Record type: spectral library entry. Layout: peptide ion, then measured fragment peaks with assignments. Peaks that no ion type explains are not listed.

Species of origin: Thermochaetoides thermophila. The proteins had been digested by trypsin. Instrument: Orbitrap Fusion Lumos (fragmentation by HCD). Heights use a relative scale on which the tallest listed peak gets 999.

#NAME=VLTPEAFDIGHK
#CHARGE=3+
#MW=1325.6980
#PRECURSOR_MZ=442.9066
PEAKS
m/z 181.097 | i 97 | id int TP-H2O
m/z 185.165 | i 999 | id a2
m/z 187.144 | i 109 | id int LT-CO
m/z 195.088 | i 165 | id int GH
m/z 199.108 | i 511 | id int TP
m/z 201.087 | i 87 | id int EA
m/z 201.123 | i 79 | id int DI-CO
m/z 209.092 | i 43 | id int PE-H2O
m/z 213.160 | i 440 | id b2
m/z 215.139 | i 109 | id int LT
m/z 227.103 | i 457 | id int PE
m/z 227.642 | i 55 | id y4^2+
m/z 229.118 | i 108 | id int DI
m/z 263.103 | i 58 | id int FD
m/z 266.161 | i 115 | id y2-H2O
m/z 284.172 | i 200 | id y2
m/z 298.140 | i 243 | id int PEA
m/z 308.171 | i 69 | id int IGH
m/z 310.140 | i 101 | id int TPE-H2O
m/z 314.207 | i 81 | id b3
m/z 323.182 | i 63 | id y3-H2O
m/z 328.150 | i 137 | id int TPE
m/z 334.139 | i 32 | id int AFD
m/z 341.193 | i 402 | id y3
m/z 358.690 | i 36 | id y6^2+
m/z 399.187 | i 57 | id int TPEA
m/z 423.200 | i 58 | id int DIGH
m/z 436.266 | i 67 | id y4-H2O
m/z 449.724 | i 51 | id y8-H2O^2+
m/z 454.277 | i 478 | id y4
m/z 498.251 | i 110 | id y9-H2O^2+
m/z 507.256 | i 786 | id y9^2+
m/z 522.292 | i 36 | id b5-H2O
m/z 548.774 | i 35 | id y10-H2O^2+
m/z 549.271 | i 38 | id y10-NH3^2+
m/z 551.293 | i 56 | id y5-H2O
m/z 557.777 | i 152 | id y10^2+
m/z 560.235 | i 175 | id int PEAFD
m/z 569.304 | i 383 | id y5
m/z 593.329 | i 134 | id b6-H2O
m/z 605.316 | i 33 | id y11-H2O^2+
m/z 698.361 | i 54 | id y6-H2O
m/z 716.372 | i 357 | id y6
m/z 769.398 | i 99 | id y7-H2O
m/z 787.409 | i 695 | id y7
m/z 898.440 | i 201 | id y8-H2O
m/z 916.451 | i 559 | id y8
m/z 1013.503 | i 247 | id y9
Estimated probability: 99%

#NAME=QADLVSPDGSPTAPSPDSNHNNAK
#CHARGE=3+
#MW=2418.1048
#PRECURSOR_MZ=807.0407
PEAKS
m/z 181.097 | i 153 | id int PT-H2O
m/z 183.076 | i 33 | id b2-NH3
m/z 185.091 | i 85 | id int SP
m/z 199.107 | i 59 | id int PT
m/z 200.102 | i 106 | id b2
m/z 201.123 | i 27 | id y2-NH3
m/z 213.086 | i 57 | id int PD
m/z 229.118 | i 49 | id int DL
m/z 252.133 | i 72 | id int PTA-H2O
m/z 270.107 | i 70 | id int PDG
m/z 270.144 | i 52 | id int PTA
m/z 297.119 | i 125 | id b3-H2O
m/z 298.103 | i 93 | id b3-NH3
m/z 300.118 | i 47 | id int SPD
m/z 300.155 | i 76 | id int ADL
m/z 315.129 | i 231 | id b3
m/z 332.192 | i 41 | id y3
m/z 357.140 | i 130 | id int SPDG
m/z 399.223 | i 40 | id int ADLV
m/z 400.218 | i 46 | id a4
m/z 410.203 | i 97 | id b4-H2O
m/z 411.187 | i 186 | id b4-NH3
m/z 428.213 | i 98 | id b4
m/z 446.235 | i 78 | id y4
m/z 490.216 | i 37 | id y9-NH3^2+
m/z 498.727 | i 209 | id y9^2+
m/z 509.271 | i 108 | id b5-H2O
m/z 527.281 | i 81 | id b5
m/z 533.232 | i 36 | id y10-H2O^2+
m/z 542.242 | i 58 | id y10^2+
m/z 555.240 | i 40 | id int PDGSPT
m/z 583.295 | i 82 | id y5
m/z 590.770 | i 190 | id y11^2+
m/z 596.301 | i 81 | id b6-H2O
m/z 597.286 | i 48 | id b6-NH3
m/z 614.313 | i 53 | id b6
m/z 626.284 | i 126 | id y12^2+
m/z 725.338 | i 263 | id y14^2+
m/z 784.368 | i 153 | id y7
m/z 797.365 | i 62 | id y16^2+
m/z 865.409 | i 47 | id b9-H2O
m/z 894.398 | i 77 | id y18-H2O^2+
m/z 899.400 | i 37 | id y8
m/z 903.403 | i 249 | id y18^2+
m/z 937.917 | i 59 | id y19-H2O^2+
m/z 946.921 | i 188 | id y19^2+
m/z 952.436 | i 122 | id b10-H2O
m/z 970.447 | i 36 | id b10
m/z 979.424 | i 106 | id y9-NH3
m/z 996.448 | i 456 | id y9
m/z 1083.480 | i 110 | id y10
m/z 1150.534 | i 49 | id b12-H2O
m/z 1162.523 | i 75 | id y11-H2O
m/z 1163.508 | i 193 | id y11-NH3
m/z 1180.531 | i 999 | id y11
m/z 1221.564 | i 70 | id b13-H2O
m/z 1234.547 | i 46 | id y12-NH3
m/z 1251.570 | i 164 | id y12
m/z 1352.616 | i 122 | id y13
m/z 1432.636 | i 77 | id y14-NH3
m/z 1449.667 | i 206 | id y14
Estimated probability: 99%

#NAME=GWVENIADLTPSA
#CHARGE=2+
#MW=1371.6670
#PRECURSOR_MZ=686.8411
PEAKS
m/z 185.092 | i 216 | id int PS
m/z 185.128 | i 16 | id int IA
m/z 199.107 | i 30 | id int TP
m/z 200.139 | i 15 | id int NI-CO
m/z 216.113 | i 71 | id a2
m/z 228.134 | i 33 | id int NI
m/z 229.118 | i 40 | id int VE
m/z 244.094 | i 23 | id int EN
m/z 244.108 | i 277 | id b2
m/z 256.129 | i 53 | id y3-H2O
m/z 274.140 | i 999 | id y3
m/z 286.139 | i 22 | id int TPS
m/z 300.155 | i 24 | id int IAD
m/z 330.166 | i 21 | id int DLT
m/z 343.158 | i 25 | id int VEN
m/z 343.178 | i 46 | id b3
m/z 357.177 | i 33 | id y4-H2O
m/z 375.188 | i 102 | id y4
m/z 401.203 | i 33 | id int ADLT
m/z 414.199 | i 44 | id int NIAD
m/z 444.226 | i 21 | id a4
m/z 472.217 | i 26 | id b4
m/z 569.235 | i 40 | id b5-NH3
m/z 656.324 | i 28 | id y7-H2O
m/z 682.320 | i 73 | id b6-NH3
m/z 699.346 | i 65 | id b6
m/z 753.356 | i 32 | id b7-NH3
m/z 885.409 | i 22 | id b8
m/z 998.494 | i 27 | id b9
m/z 1081.530 | i 19 | id b10-H2O
m/z 1082.516 | i 27 | id b10-NH3
m/z 1099.544 | i 22 | id b10
Estimated probability: 99%